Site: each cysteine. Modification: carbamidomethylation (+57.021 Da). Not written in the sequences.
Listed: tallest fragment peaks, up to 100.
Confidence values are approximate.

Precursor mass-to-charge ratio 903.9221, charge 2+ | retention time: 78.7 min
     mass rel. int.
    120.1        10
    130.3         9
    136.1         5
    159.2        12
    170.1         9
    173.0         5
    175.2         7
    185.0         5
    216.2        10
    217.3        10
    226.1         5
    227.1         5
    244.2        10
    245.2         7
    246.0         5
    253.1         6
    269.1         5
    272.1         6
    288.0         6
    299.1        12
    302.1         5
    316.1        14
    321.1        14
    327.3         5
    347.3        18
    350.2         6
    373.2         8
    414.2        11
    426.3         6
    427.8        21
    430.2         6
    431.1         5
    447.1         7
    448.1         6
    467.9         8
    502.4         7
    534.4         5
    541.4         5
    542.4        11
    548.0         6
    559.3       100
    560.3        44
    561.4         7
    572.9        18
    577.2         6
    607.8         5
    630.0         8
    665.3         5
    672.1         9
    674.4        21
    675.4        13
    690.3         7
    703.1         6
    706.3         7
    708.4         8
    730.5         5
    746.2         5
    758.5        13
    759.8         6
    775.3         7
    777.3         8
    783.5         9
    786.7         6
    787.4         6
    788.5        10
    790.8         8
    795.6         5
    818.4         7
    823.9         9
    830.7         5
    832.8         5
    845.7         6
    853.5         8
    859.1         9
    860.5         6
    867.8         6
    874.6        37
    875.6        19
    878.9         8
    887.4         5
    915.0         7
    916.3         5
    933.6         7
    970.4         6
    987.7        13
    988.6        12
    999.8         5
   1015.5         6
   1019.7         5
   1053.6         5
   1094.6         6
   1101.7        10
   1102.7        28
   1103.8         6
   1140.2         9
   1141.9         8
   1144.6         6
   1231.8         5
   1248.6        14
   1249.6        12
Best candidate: WEDQFNLSLDPDTAR (99%)
Modified residues: none
Theoretical neutral mass: 1805.8220 Da
Error: +4.2 ppm
Matched intensity: 30%
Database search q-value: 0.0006
Order not shown by the fragments: W1-E2, D3-F5, D10-D12, T13-A14
Fragment matches: y5 or b4 at 559.3; y8 at 874.6; y6 at 674.4; y8 iso1 at 875.6; y3 at 347.3; b2 at 316.1; b10 or y11 at 1248.6; y9 at 987.7; b4-NH3 or y5-NH3 at 542.4; y10 at 1101.7; Imm-F at 120.1; b5 at 706.3; y1 at 175.2; b7 at 933.6; y7 at 787.4

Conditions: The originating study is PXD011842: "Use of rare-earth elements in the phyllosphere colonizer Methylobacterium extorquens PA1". The sample was sourced from Methylorubrum extorquens PA1. Proteolysis: trypsin. Spectra were acquired by HCD fragmentation; the instrument was Orbitrap Fusion. Expect fragment mass errors of up to 0.5 m/z.